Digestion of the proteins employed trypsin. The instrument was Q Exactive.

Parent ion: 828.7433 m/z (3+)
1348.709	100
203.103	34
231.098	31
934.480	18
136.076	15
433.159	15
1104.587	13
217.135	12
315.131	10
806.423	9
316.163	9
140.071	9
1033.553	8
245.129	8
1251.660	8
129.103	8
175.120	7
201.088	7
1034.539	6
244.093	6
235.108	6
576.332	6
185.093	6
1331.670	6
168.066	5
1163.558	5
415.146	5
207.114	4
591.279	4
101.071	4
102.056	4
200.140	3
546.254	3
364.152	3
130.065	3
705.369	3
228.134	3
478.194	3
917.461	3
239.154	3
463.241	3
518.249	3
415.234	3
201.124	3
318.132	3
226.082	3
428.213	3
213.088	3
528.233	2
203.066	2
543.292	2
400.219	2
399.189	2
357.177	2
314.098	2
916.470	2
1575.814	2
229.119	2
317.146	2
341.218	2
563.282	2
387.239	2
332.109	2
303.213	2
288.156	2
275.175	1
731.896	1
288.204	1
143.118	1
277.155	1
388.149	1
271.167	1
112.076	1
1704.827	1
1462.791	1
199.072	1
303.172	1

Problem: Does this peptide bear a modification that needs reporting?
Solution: Yes: carbamidomethylation on C19.

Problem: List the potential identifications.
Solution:
1) TESDIYAENLPFAVQTELC(cam)KR | high

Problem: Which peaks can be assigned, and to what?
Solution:
Imm-Q	101.07
Imm-E	102.06
Imm-Y	136.08
y1	175.12
internal NL-CO	200.14
internal AE	201.09
internal DI-CO	201.12
internal SD	203.07
a2	203.10
internal YA-CO	207.11
b2-H2O	213.09
internal PF-CO	217.14
internal EN-H2O	226.08
internal NL	228.13
internal DI	229.12
b2	231.10
internal YA	235.11
internal EN	244.09
internal PF	245.13
internal IY	277.16
y2	303.21
internal ESD-H2O	314.10
internal AEN	315.13
b3	318.13
internal ESD	332.11
internal ENL	357.18
internal YAE	364.15
internal AVQT	400.22
b4-H2O	415.15
internal PFAV	415.23
internal AENL	428.21
b4	433.16
y3	463.24
internal YAEN	478.19
b5-H2O	528.23
internal PFAVQ	543.29
y4	576.33
y5	705.37
y6	806.42
y7-H2O	916.47
y7-NH3	917.46
y7	934.48
y8	1033.55
y9	1104.59
y10	1251.66
y11-NH3	1331.67
y11	1348.71
y13	1575.81

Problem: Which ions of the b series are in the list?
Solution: b2, b3 and b4.

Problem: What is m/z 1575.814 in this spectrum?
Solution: The ion observed at m/z 1575.814 is y13. It represents the last 13 residues (NLPFAVQTELCKR), charge 1+.

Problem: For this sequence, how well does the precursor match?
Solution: With a calculated m/z of 828.7407, the error comes to +3.1 ppm.